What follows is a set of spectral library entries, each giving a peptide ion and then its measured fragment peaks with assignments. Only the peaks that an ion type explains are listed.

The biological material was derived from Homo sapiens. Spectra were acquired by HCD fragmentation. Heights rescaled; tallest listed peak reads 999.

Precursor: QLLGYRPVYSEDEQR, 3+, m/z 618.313
[136.076]=165 <imm. Y>
[169.134]=51 <int PV-CO>
[175.119]=66 <y1>
[197.129]=196 <int PV>
[214.155]=203 <a2>
[217.082]=33 <int SE>
[224.139]=182 <b2-H2O>
[225.123]=30 <b2-NH3>
[242.149]=61 <b2>
[263.139]=217 <int VY>
[286.152]=30 <y2-NH3>
[303.177]=255 <y2>
[337.224]=29 <b3-H2O>
[338.207]=65 <b3-NH3>
[355.233]=41 <b3>
[357.208]=30 <b6-H2O²⁺>
[377.193]=55 <int GYR>
[395.230]=26 <b4-NH3>
[414.210]=25 <y3-H2O>
[432.220]=194 <y3>
[490.277]=42 <int LGYR>
[547.247]=157 <y4>
[561.755]=23 <y9²⁺>
[612.308]=572 <precursor-H2O³⁺>
[639.807]=104 <y10²⁺>
[676.292]=99 <y5>
[702.352]=69 <b12-H2O²⁺>
[714.393]=67 <b6-NH3>
[721.339]=124 <y11²⁺>
[740.847]=40 <y12-H2O²⁺>
[749.849]=883 <y12²⁺>
[763.323]=225 <y6>
[766.874]=27 <b13-H2O²⁺>
[797.385]=30 <y13-H2O²⁺>
[806.391]=999 <y13²⁺>
[862.934]=75 <y14²⁺>
[910.514]=112 <b8-NH3>
[926.385]=138 <y7>
[1073.574]=29 <b9-NH3>
[1122.506]=159 <y9>
Confidence: 99%

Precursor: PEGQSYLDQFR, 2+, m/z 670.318
[120.081]=233 <imm. F>
[136.076]=276 <imm. Y>
[175.119]=181 <y1>
[186.088]=50 <int GQ>
[187.071]=44 <int EG>
[199.108]=628 <a2>
[227.103]=544 <b2>
[256.129]=133 <a3>
[284.125]=197 <b3>
[364.186]=48 <int SYL>
[384.191]=79 <a4>
[412.183]=200 <b4>
[450.247]=339 <y3>
[565.276]=191 <y4>
[661.320]=176 <precursor-H2O²⁺>
[678.357]=298 <y5>
[841.418]=392 <y6>
[928.454]=673 <y7>
[1056.508]=127 <y8>
[1096.510]=105 <y9-NH3>
[1113.535]=999 <y9>
[1242.573]=249 <y10>
Confidence: 99%

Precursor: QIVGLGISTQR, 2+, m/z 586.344
[129.103]=100 <int VG-CO>
[143.118]=35 <int GL-CO>
[157.097]=18 <int VG>
[158.093]=24 <y1-NH3>
[171.114]=20 <int GL>
[175.119]=145 <y1>
[214.155]=567 <a2>
[224.139]=226 <b2-H2O>
[225.122]=31 <b2-NH3>
[228.134]=21 <int GLG>
[242.149]=229 <b2>
[286.151]=22 <y2-NH3>
[303.178]=18 <y2>
[313.222]=17 <a3>
[323.209]=43 <b3-H2O>
[324.190]=162 <b3-NH3>
[341.217]=35 <b3>
[380.229]=36 <b4-H2O>
[381.212]=225 <b4-NH3>
[404.226]=27 <y3>
[491.258]=244 <y4>
[577.337]=334 <precursor-H2O²⁺>
[604.342]=121 <y5>
[661.362]=930 <y6>
[774.448]=133 <y7>
[831.469]=687 <y8>
[930.535]=999 <y9>
[1043.630]=26 <y10>
Confidence: 99%

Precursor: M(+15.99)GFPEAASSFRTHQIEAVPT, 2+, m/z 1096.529
[120.081]=156 <imm. F>
[205.064]=261 <b2>
[217.118]=527 <y2>
[288.134]=66 <b3-CH4SO>
[298.140]=50 <int PEA>
[316.186]=48 <y3>
[324.138]=99 <a3>
[352.133]=540 <b3>
[578.223]=30 <b5>
[649.264]=38 <b6>
[718.325]=40 <b13²⁺>
[720.304]=45 <b7>
[782.353]=234 <b14²⁺>
[798.913]=32 <y15-H2O²⁺>
[838.895]=212 <b15²⁺>
[903.417]=380 <b16²⁺>
[920.960]=41 <y17²⁺>
[929.932]=45 <b17-H2O²⁺>
[930.429]=57 <b17-NH3²⁺>
[938.936]=999 <b17²⁺>
[979.466]=38 <b18-H2O²⁺>
[979.963]=90 <b18-NH3²⁺>
[988.470]=888 <b18²⁺>
[1064.525]=52 <precursor-CH4SO²⁺>
[1435.640]=57 <b13>
[1543.787]=37 <y14>
[1840.912]=102 <y17>
Confidence: 99%

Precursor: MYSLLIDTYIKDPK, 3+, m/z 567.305
[129.103]=206 <y1-H2O>
[130.087]=90 <y1-NH3>
[136.076]=183 <imm. Y>
[147.113]=180 <y1>
[173.129]=115 <int SL-CO>
[199.181]=484 <int LL-CO>
[201.124]=163 <int SL>
[226.156]=148 <y2-H2O>
[227.177]=117 <int LL>
[244.131]=28 <int KD>
[244.167]=999 <y2>
[251.104]=43 <int YS>
[267.117]=658 <a2>
[295.112]=130 <b2>
[314.208]=117 <int SLL>
[342.204]=27 <int LID>
[346.178]=70 <int YSL-H2O>
[357.215]=30 <int IKD>
[359.194]=35 <y3>
[362.137]=30 <int DTY-H2O>
[364.134]=87 <b3-H2O>
[364.187]=36 <int YSL>
[380.148]=37 <int DTY>
[382.145]=77 <b3>
[487.291]=38 <y4>
[493.230]=48 <int IDTY>
[520.277]=43 <int YIKD>
[600.377]=34 <y5>
[603.344]=38 <y10²⁺>
[703.406]=72 <y12²⁺>
[763.442]=30 <y6>
[784.933]=41 <y13²⁺>
[864.491]=56 <y7>
[979.513]=145 <y8>
[1092.600]=115 <y9>
[1205.684]=49 <y10>
Confidence: 99%